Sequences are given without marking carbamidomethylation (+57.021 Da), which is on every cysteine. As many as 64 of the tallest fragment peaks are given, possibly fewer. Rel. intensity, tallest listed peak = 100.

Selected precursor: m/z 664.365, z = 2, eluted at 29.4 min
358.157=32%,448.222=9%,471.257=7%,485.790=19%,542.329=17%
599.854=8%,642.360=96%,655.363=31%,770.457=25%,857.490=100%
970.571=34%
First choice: EDLLSKPEQIR
Estimated confidence: near certain, 99%
PTMs: none
Elemental formula: C57H98N16O20
Monoisotopic mass: 1326.7143 Da
Backbone bonds with an ion: 6 of 10
Precursor neutral mass: 1326.715 Da
Fragment matches: b3 at 358.16, b8-NH3²⁺ at 448.22, y8²⁺ at 485.79, y9²⁺ at 542.33, y10²⁺ at 599.85, y5 at 642.36, prec-H2O²⁺ at 655.36, y6 at 770.46, y7 at 857.49, y8 at 970.57

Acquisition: Source species: Arabidopsis thaliana. Digestion: trypsin. The mass spectrometer was Q Exactive.